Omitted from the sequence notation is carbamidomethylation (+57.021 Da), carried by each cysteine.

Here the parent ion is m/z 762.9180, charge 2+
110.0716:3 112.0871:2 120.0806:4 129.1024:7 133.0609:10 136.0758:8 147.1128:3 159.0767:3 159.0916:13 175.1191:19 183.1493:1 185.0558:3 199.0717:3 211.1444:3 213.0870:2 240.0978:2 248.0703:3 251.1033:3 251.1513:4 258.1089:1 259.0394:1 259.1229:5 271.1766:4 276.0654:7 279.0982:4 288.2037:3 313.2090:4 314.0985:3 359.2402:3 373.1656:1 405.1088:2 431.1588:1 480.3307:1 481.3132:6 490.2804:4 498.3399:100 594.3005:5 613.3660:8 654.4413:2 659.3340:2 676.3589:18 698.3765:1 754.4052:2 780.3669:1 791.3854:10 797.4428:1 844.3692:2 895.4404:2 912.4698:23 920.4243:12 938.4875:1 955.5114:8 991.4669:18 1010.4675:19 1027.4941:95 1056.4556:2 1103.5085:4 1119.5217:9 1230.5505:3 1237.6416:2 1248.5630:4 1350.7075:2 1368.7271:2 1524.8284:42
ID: RQWNLVDDPLLR [confident]
Modified residues: none
Matched intensity: 68%
Fragment annotation: 112.0871: imm R-NH3, 159.0916: imm W, 175.1191: y1, 183.1493: int PL-CO, 211.1444: int PL, 213.0870: int DP, 271.1766: y2-NH3, 288.2037: y2, 480.3307: y4-H2O, 481.3132: y4-NH3, 498.3399: y4, 613.3660: y5, 676.3589: y11-NH3²⁺, 698.3765: b5, 754.4052: p-NH3²⁺, 797.4428: b6, 895.4404: b7-NH3, 912.4698: b7, 1010.4675: b8-NH3, 1027.4941: b8, 1237.6416: b10, 1350.7075: b11, 1368.7271: y11, 1524.8284: p
Likely interfering peptide: DCEQAEDWMAIR, 2+, precursor 762.32. Ions: 276.0654: b2, 359.2402: y3, 405.1088: b3, 490.2804: y4, 791.3854: y6, 920.4243: y7, 991.4669: y8, 1119.5217: y9, 1248.5630: y10

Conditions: The sample was taken from Schistosoma mansoni. The sample: material: esophageal fragment; time: adult, 45 days after mouse infection. The sample was digested using trypsin.